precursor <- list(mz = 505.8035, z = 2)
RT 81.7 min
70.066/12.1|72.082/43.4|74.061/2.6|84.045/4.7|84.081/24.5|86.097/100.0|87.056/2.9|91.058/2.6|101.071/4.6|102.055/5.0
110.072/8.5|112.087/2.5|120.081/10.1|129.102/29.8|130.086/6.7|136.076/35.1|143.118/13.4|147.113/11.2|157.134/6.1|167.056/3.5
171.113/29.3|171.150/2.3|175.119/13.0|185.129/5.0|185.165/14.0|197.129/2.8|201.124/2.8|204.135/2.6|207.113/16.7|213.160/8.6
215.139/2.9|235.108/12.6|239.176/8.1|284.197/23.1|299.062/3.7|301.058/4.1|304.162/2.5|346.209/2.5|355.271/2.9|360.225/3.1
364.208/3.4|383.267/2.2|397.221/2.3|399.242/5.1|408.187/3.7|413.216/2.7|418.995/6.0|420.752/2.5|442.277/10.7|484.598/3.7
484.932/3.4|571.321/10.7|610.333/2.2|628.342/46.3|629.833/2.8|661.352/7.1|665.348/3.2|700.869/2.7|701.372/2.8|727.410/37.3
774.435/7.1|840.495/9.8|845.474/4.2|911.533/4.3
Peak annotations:
86.097: immonium L/I
628.342: y7
72.082: immonium V
727.410: y8
129.102: y1-H2O
171.113: b2
84.081: immonium K-NH3
284.197: b3
185.165: internal IV-CO
143.118: a2
70.066: immonium P
147.113: y1
571.321: y6
840.495: y9
213.160: internal IV
130.086: y1-NH3
157.134: internal AI-CO
185.129: internal AI
911.533: y10
364.208: y8 2+
360.225: y4
355.271: a4
87.056: immonium N
204.135: y2
420.752: y9 2+
383.267: b4
Candidates:
* VAIVGPNGVGK, 0.99
Monoisotopic mass: 1009.5920 Da | Error: +0.4 ppm | Bond coverage: 8 of 10 | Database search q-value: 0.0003

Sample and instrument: The sample originates from Drosophila melanogaster. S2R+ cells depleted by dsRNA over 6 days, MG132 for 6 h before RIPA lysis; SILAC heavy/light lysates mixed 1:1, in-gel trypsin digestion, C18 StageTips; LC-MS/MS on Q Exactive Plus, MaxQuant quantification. Recorded for this sample: strain: S2R+; material: cells; genotype: control knockdown (lacZ dsRNA). Digestion protease: trypsin. The measurements used Q Exactive Plus as the mass spectrometer and HCD for fragmentation.